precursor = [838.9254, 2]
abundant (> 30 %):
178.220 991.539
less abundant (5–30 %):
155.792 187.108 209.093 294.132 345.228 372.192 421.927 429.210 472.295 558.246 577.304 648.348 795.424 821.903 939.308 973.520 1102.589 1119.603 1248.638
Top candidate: GEK[GG]EQPVFAMTGLR
Match confidence: very strong
Elemental formula: C72H117N21O23S; Calculated mass: 1675.8352 Da; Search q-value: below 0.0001; Organism: Homo sapiens; Neutral mass: 1675.836 Da
Peaks accounted for: 345.228 = y3; 577.304 = y5; 648.348 = y6; 795.424 = y7; 991.539 = y9; 1119.603 = y10; 1248.638 = y11; 429.210 = b3; 558.246 = b4; 973.520 = y9-H2O; 1102.589 = y10-NH3

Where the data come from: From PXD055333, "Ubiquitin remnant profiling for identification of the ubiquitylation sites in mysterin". The sample was prepared from Homo sapiens. The sample: strain: HEK293T; material: cells; genotype: mysterin RING finger and RZ finger mutant (H4014N/H4509A) overexpression; extract: K-ε-GG ubiquitin remnant peptide enrichment. The proteins underwent trypsin digestion. How were the spectra acquired? On Orbitrap Fusion Lumos, using HCD.